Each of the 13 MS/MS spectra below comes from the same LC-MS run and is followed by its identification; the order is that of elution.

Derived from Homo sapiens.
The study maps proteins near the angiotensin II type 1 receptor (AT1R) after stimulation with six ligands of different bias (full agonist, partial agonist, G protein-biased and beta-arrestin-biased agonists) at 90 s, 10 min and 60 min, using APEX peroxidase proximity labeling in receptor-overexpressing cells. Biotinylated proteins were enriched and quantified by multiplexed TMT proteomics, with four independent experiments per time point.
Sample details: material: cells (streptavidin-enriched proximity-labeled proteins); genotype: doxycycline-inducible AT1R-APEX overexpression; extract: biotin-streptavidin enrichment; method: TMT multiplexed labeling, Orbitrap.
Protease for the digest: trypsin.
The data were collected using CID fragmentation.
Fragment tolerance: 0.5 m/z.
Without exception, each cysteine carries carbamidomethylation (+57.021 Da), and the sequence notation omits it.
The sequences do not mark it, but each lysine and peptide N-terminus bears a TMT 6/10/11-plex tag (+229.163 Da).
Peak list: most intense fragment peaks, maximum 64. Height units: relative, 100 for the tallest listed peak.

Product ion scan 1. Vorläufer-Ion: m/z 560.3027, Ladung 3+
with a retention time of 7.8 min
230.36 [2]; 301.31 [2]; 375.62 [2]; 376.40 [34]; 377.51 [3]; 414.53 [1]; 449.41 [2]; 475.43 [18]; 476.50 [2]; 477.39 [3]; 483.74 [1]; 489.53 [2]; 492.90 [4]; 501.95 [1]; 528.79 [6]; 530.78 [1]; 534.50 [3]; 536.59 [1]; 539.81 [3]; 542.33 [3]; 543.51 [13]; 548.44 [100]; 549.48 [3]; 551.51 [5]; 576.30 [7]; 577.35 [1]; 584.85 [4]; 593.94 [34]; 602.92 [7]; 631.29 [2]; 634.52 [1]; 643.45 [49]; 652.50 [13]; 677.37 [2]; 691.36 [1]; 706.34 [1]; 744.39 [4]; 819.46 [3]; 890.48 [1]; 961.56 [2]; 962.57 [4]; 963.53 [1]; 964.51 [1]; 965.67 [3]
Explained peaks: 376.40 [y1]; 475.43 [y2]; 576.30 [y3]; 602.92 [b10++]; 652.50 [b11++]; 492.90 [b8-H2O++]; 543.51 [b9-H2O++]; 593.94 [b10-H2O++]; 643.45 [b11-H2O++]; 377.51 [y1 M+1]; 476.50 [y2 M+1]; 577.35 [y3 M+1]
Candidate: SSSYSSSSTTVK [0.90]

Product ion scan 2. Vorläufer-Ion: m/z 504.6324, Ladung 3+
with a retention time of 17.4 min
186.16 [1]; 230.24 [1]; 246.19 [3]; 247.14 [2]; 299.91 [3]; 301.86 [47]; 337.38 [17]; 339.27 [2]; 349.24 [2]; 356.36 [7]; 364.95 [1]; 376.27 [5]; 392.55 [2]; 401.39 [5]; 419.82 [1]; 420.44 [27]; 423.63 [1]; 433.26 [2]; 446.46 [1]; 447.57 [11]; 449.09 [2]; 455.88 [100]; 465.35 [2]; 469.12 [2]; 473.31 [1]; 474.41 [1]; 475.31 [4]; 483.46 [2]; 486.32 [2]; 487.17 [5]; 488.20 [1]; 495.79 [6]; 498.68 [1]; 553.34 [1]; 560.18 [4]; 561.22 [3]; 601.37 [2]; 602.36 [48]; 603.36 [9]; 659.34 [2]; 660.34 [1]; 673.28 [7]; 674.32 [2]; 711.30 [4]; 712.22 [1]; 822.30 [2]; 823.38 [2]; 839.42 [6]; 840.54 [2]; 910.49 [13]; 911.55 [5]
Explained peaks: 376.27 [y1]; 602.36 [y3]; 301.86 [y3++]; 673.28 [y4]; 337.38 [y4++]; 401.39 [y5++]; 711.30 [b5]; 356.36 [b5++]; 839.42 [b6]; 420.44 [b6++]; 910.49 [b7]; 455.88 [b7++]; 487.17 [y2-H2O]; 488.20 [y2-H2O M+1]; 603.36 [y3 M+1]; 674.32 [y4 M+1]; 712.22 [b5 M+1]; 840.54 [b6 M+1]; 911.55 [b7 M+1]
Candidate: SPSPLQAPEK [0.90]

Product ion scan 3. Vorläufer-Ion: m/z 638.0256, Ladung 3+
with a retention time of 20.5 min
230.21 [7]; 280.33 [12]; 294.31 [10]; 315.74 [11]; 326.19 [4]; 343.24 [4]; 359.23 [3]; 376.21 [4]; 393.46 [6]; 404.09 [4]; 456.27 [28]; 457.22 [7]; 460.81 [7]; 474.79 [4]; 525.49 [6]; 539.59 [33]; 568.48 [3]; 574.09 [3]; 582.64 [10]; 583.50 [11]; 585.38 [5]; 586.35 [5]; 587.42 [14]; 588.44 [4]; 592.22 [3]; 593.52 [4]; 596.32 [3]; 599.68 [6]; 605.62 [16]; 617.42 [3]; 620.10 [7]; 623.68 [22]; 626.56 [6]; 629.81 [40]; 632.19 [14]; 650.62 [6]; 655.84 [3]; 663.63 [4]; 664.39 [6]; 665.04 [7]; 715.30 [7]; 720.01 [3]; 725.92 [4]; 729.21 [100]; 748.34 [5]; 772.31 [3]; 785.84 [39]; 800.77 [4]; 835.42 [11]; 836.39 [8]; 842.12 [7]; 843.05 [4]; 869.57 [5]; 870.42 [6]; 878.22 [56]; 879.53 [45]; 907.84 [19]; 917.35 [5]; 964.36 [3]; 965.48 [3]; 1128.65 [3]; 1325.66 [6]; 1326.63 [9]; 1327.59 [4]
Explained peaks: 343.24 [y3]; 456.27 [y4]; 585.38 [y5]; 748.34 [y6]; 835.42 [y7]; 964.36 [y8]; 1325.66 [y11]; 587.42 [b1]; 294.31 [b1++]; 393.46 [b3++]; 539.59 [b5++]; 582.64 [b6++]; 664.39 [b7++]; 729.21 [b8++]; 785.84 [b9++]; 869.57 [b11++]; 326.19 [y3-NH3]; 632.19 [p-H2O+++]; 457.22 [y4 M+1]; 588.44 [b1 M+1]
Candidate: KPTYESYELPAR [0.99]

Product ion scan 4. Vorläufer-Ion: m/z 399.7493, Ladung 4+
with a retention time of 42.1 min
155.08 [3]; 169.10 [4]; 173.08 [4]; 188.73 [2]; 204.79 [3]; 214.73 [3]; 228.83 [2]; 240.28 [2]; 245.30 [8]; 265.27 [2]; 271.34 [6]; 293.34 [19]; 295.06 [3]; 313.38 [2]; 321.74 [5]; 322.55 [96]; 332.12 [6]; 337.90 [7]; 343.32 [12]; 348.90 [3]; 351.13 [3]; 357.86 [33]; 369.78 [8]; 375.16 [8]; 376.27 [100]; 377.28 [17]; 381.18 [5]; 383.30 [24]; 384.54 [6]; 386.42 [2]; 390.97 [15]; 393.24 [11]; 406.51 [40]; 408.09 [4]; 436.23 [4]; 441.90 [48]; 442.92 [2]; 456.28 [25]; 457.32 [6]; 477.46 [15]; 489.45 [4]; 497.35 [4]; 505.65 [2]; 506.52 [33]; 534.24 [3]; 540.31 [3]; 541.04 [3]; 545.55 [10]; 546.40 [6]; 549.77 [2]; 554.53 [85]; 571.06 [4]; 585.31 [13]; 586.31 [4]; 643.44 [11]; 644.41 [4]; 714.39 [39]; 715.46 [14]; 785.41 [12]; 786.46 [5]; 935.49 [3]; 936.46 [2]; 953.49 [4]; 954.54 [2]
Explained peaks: 376.27 [y1]; 489.45 [y2]; 643.44 [y4]; 357.86 [y5++]; 406.51 [y6++]; 506.52 [y8++]; 343.32 [b1]; 456.28 [b2]; 585.31 [b3]; 293.34 [b3++]; 785.41 [b5]; 393.24 [b5++]; 953.49 [b7]; 477.46 [b7++]; 554.53 [b9++]; 935.49 [b7-H2O]; 545.55 [b9-H2O++]; 441.90 [y7++ or b6++]; 714.39 [y5 or b4]; 377.28 [y1 M+1]; 457.32 [b2 M+1]; 586.31 [b3 M+1]; 644.41 [y4 M+1]; 786.46 [b5 M+1]; 936.46 [b7-H2O M+1]; 954.54 [b7 M+1]
Candidate: IIEEAPAPGIK [0.99]

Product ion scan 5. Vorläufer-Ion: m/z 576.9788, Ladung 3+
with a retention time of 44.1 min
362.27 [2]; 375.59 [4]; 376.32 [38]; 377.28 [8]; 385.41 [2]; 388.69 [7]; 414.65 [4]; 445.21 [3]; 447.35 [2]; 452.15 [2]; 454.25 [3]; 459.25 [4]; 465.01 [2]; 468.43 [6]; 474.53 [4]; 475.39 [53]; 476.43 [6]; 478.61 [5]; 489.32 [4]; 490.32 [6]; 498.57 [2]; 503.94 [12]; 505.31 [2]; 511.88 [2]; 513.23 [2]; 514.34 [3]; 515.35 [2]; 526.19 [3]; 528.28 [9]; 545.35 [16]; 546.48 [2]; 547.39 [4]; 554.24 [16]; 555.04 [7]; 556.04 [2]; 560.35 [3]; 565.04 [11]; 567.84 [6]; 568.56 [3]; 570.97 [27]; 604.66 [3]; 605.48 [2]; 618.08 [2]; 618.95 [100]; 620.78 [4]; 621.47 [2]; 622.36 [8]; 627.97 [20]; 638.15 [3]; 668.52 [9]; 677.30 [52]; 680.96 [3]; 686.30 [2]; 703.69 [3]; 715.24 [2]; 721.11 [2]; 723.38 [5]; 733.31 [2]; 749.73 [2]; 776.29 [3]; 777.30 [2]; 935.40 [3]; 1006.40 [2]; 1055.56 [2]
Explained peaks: 376.32 [y1]; 475.39 [y2]; 622.36 [y3]; 723.38 [y4]; 454.25 [y6++]; 505.31 [b2]; 935.40 [b6]; 1006.40 [b7]; 503.94 [b7++]; 554.24 [b8++]; 627.97 [b9++]; 677.30 [b10++]; 545.35 [b8-H2O++]; 618.95 [b9-H2O++]; 668.52 [b10-H2O++]; 570.97 [p-H2O+++]; 377.28 [y1 M+1]; 476.43 [y2 M+1]
Candidate: DCSETLATFVK [0.99]

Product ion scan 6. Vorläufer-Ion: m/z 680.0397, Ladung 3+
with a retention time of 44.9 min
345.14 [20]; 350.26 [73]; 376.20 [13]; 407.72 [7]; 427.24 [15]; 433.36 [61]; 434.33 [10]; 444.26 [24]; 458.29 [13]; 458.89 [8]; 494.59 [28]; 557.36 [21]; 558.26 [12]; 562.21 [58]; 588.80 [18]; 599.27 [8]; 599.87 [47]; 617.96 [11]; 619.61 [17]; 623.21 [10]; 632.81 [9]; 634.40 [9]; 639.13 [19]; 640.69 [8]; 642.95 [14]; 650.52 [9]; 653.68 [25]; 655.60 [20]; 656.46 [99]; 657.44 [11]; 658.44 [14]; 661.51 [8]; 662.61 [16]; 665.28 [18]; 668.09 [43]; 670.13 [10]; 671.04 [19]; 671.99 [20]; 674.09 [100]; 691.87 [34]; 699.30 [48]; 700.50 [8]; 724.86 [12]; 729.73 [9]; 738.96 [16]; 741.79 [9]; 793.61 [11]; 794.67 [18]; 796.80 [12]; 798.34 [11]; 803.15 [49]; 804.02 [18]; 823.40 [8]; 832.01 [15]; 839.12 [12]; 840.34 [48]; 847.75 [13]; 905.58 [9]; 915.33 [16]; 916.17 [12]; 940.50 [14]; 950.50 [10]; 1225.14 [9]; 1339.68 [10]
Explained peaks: 376.20 [y1]; 433.36 [y2]; 699.30 [y4]; 350.26 [y4++]; 407.72 [y5++]; 915.33 [y6]; 458.29 [y6++]; 599.87 [y8++]; 691.87 [y10++]; 741.79 [y11++]; 798.34 [y12++]; 847.75 [y13++]; 345.14 [b1]; 444.26 [b2]; 557.36 [b3]; 656.46 [b4]; 840.34 [b6]; 1339.68 [b10]; 738.96 [b11++]; 803.15 [b12++]; 832.01 [b13++]; 661.51 [b10-H2O++]; 562.21 [y3 or b8++]; 674.09 [p-H2O+++]; 434.33 [y2 M+1]; 657.44 [b4 M+1]; 700.50 [y4 M+1]
Candidate: DVIVPSPWTDHEGK [0.99]

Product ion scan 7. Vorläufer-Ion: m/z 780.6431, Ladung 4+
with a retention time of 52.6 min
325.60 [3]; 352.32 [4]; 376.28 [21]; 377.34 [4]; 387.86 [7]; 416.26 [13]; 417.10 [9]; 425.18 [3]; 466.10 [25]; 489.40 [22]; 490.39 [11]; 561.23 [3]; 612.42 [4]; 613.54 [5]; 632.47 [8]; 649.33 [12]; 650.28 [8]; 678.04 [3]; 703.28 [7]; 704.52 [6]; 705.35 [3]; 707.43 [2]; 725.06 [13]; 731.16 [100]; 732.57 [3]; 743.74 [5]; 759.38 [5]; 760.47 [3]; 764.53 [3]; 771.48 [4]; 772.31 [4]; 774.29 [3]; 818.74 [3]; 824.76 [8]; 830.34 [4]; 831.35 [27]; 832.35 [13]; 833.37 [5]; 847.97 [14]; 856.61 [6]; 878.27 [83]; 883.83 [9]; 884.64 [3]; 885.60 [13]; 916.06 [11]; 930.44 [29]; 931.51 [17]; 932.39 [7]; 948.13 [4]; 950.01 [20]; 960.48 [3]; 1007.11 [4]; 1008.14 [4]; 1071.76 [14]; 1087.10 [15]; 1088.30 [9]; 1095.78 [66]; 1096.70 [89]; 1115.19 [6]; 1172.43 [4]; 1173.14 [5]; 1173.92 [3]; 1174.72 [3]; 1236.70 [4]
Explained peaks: 376.28 [y1]; 489.40 [y2]; 649.33 [y3]; 883.83 [y13++]; 948.13 [y14++]; 1095.78 [y17++]; 731.16 [y17+++]; 561.23 [b3]; 703.28 [b5]; 774.29 [b6]; 831.35 [b7]; 416.26 [b7++]; 930.44 [b8]; 678.04 [b12++]; 856.61 [b15++]; 1007.11 [b18++]; 759.38 [y4-H2O]; 632.47 [b4 or y14+++]; 377.34 [y1 M+1]; 832.35 [b7 M+1]; 931.51 [b8 M+1]
Candidate: SIMAAAGVPVVEGYHGEDQSDQCLK [0.99]

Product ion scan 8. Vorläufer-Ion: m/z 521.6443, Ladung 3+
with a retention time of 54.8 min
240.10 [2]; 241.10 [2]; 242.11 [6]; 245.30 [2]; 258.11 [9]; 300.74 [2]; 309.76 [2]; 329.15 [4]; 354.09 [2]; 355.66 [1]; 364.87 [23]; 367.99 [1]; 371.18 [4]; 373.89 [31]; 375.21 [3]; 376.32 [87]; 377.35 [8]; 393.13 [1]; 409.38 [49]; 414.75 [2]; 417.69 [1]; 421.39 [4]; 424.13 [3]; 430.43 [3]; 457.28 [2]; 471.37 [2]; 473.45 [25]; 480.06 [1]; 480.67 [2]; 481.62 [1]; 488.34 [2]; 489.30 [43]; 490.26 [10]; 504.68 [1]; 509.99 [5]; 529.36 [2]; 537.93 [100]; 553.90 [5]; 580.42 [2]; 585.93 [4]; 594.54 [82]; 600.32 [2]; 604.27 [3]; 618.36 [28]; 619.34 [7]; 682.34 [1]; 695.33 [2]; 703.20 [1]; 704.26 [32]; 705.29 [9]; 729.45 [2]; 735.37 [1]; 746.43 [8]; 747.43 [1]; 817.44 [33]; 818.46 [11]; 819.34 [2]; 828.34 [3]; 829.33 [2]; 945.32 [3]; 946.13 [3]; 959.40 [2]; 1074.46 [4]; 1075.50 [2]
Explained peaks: 376.32 [y1]; 489.30 [y2]; 618.36 [y3]; 746.43 [y4]; 373.89 [y4++]; 430.43 [y5++]; 704.26 [b4]; 817.44 [b5]; 409.38 [b5++]; 473.45 [b6++]; 1074.46 [b7]; 537.93 [b7++]; 594.54 [b8++]; 600.32 [y3-H2O]; 364.87 [y4-H2O++]; 421.39 [y5-H2O++]; 377.35 [y1 M+1]; 619.34 [y3 M+1]; 705.29 [b4 M+1]; 747.43 [y4 M+1]; 818.46 [b5 M+1]; 1075.50 [b7 M+1]
Candidate: YPDVIQELK [0.99]

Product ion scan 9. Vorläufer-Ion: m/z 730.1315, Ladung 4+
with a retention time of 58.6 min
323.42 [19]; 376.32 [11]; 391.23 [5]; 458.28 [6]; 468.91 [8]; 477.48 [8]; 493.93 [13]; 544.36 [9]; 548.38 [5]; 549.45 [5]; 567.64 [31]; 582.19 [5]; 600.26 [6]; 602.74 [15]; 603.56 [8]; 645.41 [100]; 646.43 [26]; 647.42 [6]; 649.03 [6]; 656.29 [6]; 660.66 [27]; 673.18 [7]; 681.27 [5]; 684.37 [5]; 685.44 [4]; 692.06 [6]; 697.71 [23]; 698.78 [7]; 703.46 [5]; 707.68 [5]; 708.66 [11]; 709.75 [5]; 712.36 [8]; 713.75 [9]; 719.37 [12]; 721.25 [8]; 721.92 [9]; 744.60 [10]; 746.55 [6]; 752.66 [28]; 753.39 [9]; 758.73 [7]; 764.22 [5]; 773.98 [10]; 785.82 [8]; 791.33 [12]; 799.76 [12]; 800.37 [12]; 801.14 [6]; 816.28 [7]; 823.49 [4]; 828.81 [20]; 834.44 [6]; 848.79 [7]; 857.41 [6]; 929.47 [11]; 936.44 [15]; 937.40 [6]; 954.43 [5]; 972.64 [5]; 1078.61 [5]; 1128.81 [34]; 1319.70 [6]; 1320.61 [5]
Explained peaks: 376.32 [y1]; 477.48 [y2]; 548.38 [y3]; 645.41 [y4]; 323.42 [y4++]; 800.37 [y14++]; 458.28 [b2]; 656.29 [b4]; 816.28 [b5]; 929.47 [b6]; 493.93 [b7++]; 567.64 [b8++]; 1319.70 [b10]; 972.64 [b17++]; 1078.61 [b19-H2O++]; 744.60 [y5 or b12++]; 646.43 [y4 M+1]; 1320.61 [b10 M+1]
Candidate: LDPTCLGM[Oxidation]ADPASVGNVETVPATK [0.90]

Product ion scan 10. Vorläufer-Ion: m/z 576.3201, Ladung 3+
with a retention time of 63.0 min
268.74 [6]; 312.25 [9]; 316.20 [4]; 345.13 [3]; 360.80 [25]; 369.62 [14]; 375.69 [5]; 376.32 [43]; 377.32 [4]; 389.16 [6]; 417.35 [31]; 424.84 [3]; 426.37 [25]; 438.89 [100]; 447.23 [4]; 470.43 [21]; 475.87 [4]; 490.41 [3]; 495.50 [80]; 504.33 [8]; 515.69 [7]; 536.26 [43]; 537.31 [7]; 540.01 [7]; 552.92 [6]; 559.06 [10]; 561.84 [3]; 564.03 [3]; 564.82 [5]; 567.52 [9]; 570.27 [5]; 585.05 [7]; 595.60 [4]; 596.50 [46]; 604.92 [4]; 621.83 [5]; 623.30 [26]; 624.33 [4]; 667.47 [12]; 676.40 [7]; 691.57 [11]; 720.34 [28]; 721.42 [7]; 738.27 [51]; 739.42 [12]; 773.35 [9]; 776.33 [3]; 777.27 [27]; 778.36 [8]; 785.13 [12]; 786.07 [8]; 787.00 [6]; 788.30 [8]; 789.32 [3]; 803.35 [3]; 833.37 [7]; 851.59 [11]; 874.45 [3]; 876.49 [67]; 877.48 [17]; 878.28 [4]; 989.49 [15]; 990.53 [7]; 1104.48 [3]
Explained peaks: 376.32 [y1]; 536.26 [y2]; 268.74 [y2++]; 623.30 [y3]; 312.25 [y3++]; 738.27 [y4]; 369.62 [y4++]; 851.59 [y5]; 426.37 [y5++]; 475.87 [y6++]; 504.33 [y7++]; 720.34 [b4]; 777.27 [b5]; 389.16 [b5++]; 876.49 [b6]; 438.89 [b6++]; 989.49 [b7]; 495.50 [b7++]; 1104.48 [b8]; 596.50 [b9++]; 676.40 [b10++]; 417.35 [y5-H2O++]; 667.47 [b10-H2O++]; 360.80 [b4++ or y4-H2O++]; 377.32 [y1 M+1]; 537.31 [y2 M+1]; 624.33 [y3 M+1]; 721.42 [b4 M+1]; 739.42 [y4 M+1]; 778.36 [b5 M+1]; 877.48 [b6 M+1]; 990.53 [b7 M+1]
Candidate: YDVLGVIDSCK [0.99]

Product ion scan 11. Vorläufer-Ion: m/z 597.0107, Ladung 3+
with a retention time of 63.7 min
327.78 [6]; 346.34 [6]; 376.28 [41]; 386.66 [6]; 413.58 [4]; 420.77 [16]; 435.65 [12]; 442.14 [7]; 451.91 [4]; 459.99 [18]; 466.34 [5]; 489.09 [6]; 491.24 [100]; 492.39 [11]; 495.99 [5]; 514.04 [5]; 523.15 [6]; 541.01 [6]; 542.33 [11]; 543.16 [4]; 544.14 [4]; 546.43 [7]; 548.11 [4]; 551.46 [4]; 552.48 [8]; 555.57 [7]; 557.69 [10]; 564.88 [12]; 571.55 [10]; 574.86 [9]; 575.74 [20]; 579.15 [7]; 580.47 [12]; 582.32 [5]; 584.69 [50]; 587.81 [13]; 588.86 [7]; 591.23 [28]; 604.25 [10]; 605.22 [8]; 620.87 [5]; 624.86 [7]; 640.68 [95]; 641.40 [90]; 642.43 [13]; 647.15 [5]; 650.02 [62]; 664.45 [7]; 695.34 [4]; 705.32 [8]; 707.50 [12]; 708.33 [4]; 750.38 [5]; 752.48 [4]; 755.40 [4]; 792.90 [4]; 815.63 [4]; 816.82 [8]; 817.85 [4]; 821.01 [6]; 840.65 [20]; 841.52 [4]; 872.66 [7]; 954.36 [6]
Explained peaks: 376.28 [y1]; 491.24 [y2]; 604.25 [y3]; 705.32 [y4]; 840.65 [b6]; 420.77 [b6++]; 650.02 [b10++]; 707.50 [b11++]; 584.69 [b9-H2O++]; 591.23 [p-H2O+++]; 492.39 [y2 M+1]; 841.52 [b6 M+1]
Candidate: MVPLGIDETIDK [0.99]

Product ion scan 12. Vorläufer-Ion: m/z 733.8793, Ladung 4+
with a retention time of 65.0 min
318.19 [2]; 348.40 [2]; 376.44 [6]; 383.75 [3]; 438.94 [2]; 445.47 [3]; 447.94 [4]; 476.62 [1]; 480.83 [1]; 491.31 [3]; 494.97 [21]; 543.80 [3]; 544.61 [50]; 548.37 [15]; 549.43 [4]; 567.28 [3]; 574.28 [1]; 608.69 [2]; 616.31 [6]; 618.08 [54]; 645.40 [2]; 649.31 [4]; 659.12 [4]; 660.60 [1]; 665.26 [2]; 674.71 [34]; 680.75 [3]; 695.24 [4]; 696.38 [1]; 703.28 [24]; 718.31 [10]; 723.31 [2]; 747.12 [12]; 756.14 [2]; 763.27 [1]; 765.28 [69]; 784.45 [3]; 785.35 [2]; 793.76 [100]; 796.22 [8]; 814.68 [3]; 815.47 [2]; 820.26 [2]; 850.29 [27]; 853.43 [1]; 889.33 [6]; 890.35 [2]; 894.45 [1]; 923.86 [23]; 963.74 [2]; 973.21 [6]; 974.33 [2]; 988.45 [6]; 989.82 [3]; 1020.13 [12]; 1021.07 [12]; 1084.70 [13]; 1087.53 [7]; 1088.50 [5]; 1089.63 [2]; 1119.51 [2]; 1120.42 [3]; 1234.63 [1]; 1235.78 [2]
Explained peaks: 491.31 [y2]; 548.37 [y3]; 695.24 [y4]; 348.40 [y4++]; 383.75 [y5++]; 447.94 [y6++]; 765.28 [y12++]; 793.76 [y13++]; 923.86 [y15++]; 973.21 [y16++]; 889.33 [b6]; 988.45 [b7]; 494.97 [b7++]; 1087.53 [b8]; 544.61 [b8++]; 618.08 [b9++]; 674.71 [b10++]; 703.28 [b11++]; 1020.13 [b17++]; 850.29 [y14++ or b14-H2O++]; 549.43 [y3 M+1]; 696.38 [y4 M+1]; 890.35 [b6 M+1]; 1088.50 [b8 M+1]
Candidate: CLAAEDVVFIGPDTHAIQAM[Oxidation]GDK [0.99]

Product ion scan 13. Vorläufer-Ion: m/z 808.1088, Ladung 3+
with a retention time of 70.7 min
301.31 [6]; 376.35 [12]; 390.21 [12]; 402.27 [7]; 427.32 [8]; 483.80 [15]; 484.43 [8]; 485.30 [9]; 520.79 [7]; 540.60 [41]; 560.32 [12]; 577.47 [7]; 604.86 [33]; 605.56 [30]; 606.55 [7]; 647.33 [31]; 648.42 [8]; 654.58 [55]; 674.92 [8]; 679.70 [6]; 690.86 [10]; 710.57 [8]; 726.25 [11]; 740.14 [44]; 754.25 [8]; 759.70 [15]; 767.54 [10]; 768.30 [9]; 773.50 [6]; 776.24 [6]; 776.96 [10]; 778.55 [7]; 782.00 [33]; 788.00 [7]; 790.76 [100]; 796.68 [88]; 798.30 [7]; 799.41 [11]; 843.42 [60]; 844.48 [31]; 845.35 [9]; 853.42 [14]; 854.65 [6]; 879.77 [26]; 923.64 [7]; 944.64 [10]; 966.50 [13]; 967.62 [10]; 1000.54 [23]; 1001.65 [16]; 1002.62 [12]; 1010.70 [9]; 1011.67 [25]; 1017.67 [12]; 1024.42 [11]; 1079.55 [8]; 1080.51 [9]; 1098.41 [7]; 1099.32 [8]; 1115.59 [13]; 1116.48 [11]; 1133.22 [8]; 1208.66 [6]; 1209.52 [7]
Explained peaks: 390.21 [y3]; 560.32 [y5]; 647.33 [y6]; 843.42 [y8]; 944.64 [y9]; 1115.59 [y11]; 301.31 [b1]; 485.30 [b3]; 754.25 [b6]; 853.42 [b7]; 427.32 [b7++]; 966.50 [b8]; 483.80 [b8++]; 1079.55 [b9]; 1208.66 [b10]; 604.86 [b10++]; 654.58 [b11++]; 740.14 [b13++]; 790.76 [b14++]; 648.42 [y6 M+1]; 844.48 [y8 M+1]; 967.62 [b8 M+1]; 1116.48 [y11 M+1]
Candidate: APSPGDVLLEVNGTPVSGLTNR [0.99]